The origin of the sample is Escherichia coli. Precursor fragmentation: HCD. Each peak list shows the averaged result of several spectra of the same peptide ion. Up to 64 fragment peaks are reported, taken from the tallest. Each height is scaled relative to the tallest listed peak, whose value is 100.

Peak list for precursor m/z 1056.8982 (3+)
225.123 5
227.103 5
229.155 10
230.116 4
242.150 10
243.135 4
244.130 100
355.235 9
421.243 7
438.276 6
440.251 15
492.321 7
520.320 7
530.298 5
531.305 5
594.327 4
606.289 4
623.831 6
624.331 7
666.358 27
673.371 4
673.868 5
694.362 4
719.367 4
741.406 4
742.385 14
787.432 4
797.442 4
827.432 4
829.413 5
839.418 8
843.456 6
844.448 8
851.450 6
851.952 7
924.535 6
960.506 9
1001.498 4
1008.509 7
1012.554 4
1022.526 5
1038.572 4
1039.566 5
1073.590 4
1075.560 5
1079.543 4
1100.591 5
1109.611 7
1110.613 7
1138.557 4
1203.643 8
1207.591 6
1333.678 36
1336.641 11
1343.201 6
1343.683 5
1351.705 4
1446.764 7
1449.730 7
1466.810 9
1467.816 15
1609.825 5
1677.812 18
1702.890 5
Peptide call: ITEGRHPVVEQVLN(+0.98)EPFIANPLNLSPQR
Certainty: good, 85%
Modifications: deamidation on N14; Calculated monoisotopic mass: 3167.6727 Da; Protein's organism: Escherichia coli; Order not fixed by the main ion series: I1-H6, P7-Q11, L13-N14, P16-I18, P21-L24, S25-R28
Identified fragments: 244.130 = y4++ | 1467.816 = y13 iso1 | 1466.810 = y13 | 851.952 = b15++ | 624.331 = b11++ iso1 | 1110.613 = y10 iso1 | 1109.611 = y10 | 843.456 = b15-NH3++ | 438.276 = int. PLNL | 924.535 = y8 | 623.831 = b11++ | 1100.591 = b10-H2O | 673.868 = b12++ iso1 | 1702.890 = b15 | 694.362 = b6 | 787.432 = b14++ | 673.371 = b12++ | 1038.572 = y9